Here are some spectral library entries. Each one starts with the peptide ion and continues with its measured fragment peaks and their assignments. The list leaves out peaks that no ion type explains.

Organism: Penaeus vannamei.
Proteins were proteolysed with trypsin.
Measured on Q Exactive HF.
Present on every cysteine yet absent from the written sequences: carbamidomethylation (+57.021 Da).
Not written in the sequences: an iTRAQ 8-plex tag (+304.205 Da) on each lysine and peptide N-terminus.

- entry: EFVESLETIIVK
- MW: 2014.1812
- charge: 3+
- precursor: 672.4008
• MZ=102.055, ab=152, label=imm(E)
• MZ=201.123, ab=70, label=internal-SL
• MZ=243.134, ab=66, label=internal-LE
• MZ=305.212, ab=100, label=whole tag
• MZ=434.252, ab=225, label=b1
• MZ=451.316, ab=1000, label=y1
• MZ=550.384, ab=949, label=y2
• MZ=581.322, ab=346, label=b2
• MZ=663.469, ab=696, label=y3
• MZ=680.391, ab=379, label=b3
• MZ=776.552, ab=105, label=y4
• MZ=809.432, ab=348, label=b4
• MZ=877.607, ab=90, label=y5
• MZ=878.453, ab=438, label=b5-H2O
• MZ=896.465, ab=397, label=b5
• MZ=991.537, ab=154, label=b6-H2O
• MZ=1009.544, ab=229, label=b6
• MZ=1138.592, ab=209, label=b7
• MZ=1221.627, ab=435, label=b8-H2O
• MZ=1239.649, ab=135, label=b8
Reliability: high